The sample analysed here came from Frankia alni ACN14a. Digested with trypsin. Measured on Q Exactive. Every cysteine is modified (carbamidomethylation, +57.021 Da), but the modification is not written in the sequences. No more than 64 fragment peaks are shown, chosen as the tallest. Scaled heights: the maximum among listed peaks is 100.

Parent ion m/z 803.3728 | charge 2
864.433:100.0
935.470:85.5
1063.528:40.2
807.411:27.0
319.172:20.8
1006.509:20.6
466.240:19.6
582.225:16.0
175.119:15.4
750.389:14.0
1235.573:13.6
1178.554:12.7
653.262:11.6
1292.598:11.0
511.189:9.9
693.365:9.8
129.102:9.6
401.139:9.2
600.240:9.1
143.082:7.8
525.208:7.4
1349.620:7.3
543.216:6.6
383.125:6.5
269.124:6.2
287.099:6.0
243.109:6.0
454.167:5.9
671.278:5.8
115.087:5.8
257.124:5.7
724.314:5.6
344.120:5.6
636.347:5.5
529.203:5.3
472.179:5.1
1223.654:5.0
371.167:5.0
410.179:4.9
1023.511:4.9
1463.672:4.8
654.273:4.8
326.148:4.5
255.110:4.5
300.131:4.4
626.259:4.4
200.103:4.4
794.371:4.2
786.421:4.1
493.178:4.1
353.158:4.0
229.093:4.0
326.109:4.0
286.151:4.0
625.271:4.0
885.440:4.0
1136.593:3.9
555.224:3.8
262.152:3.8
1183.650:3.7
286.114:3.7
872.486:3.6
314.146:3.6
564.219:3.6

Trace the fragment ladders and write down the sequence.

The neutral mass calculated from the precursor m/z 803.3728 and charge 2+ is 1604.731 Da.

y series, read from the C-terminus, starting from water plus a proton (19.018):
y1 175.119: +156.101 = R
y2 262.152: +87.033 = S
y3 319.172: +57.020 = G
y4 466.240: +147.068 = F
y6 636.347: +170.107 = a gap that could be A + V, or G + L/I
y7 693.365: +57.018 = G
y8 750.389: +57.024 = G
y9 807.411: +57.022 = G
y10 864.433: +57.022 = G
y11 935.470: +71.037 = A
y12 1006.509: +71.039 = A
y13 1063.528: +57.019 = G
y14 1178.554: +115.026 = D
y15 1235.573: +57.019 = G
y16 1292.598: +57.025 = G
y17 1349.620: +57.022 = G
y 1463.672: +114.052 = possibly N, or G + G
Final y -> MH+: 142.07 = possibly A + A

b ladder from the N-terminus, baseline proton = 1.007:
b2 143.082: +142.075 = possibly A + A
b3 200.103: +57.021 = G
b4 257.124: +57.021 = G
b5 314.146: +57.022 = G
b6 371.167: +57.021 = G
b8 543.216: +172.049 = a gap that could be D + G
b9 600.240: +57.024 = G
b10 671.278: +71.038 = A

Combined: [142.075]GGGGGDGAAGGGG[170.107]FGSR. These steps give only the mass of each gap.

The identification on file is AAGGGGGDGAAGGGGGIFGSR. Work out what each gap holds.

AA accounts for the 142.075 gap (calc. 142.074).
GI accounts for the 170.107 gap (calc. 170.106).
Its calculated mass is 1604.729 Da, and the precursor gives 1604.731.

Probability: 99%
Ion assignments:
864.43  y10
935.47  y11
1063.53  y13
807.41  y9
319.17  y3
1006.51  y12
466.24  y4
582.23  b9-H2O
175.12  y1
750.39  y8
1235.57  y15
1178.55  y14
653.26  b10-H2O
1292.60  y16
693.37  y7
600.24  b9
143.08  b2
525.21  b8-H2O
1349.62  y17
543.22  b8
287.10  int. GGGD
243.11  int. AGGG
671.28  b10
115.09  a2
257.12  b4
636.35  y6
371.17  b6
410.18  b7-H2O
1463.67  y19
200.10  b3
794.37  p-H2O++
353.16  b6-H2O
229.09  int. GGGG
286.15  a5
262.15  y2
314.15  b5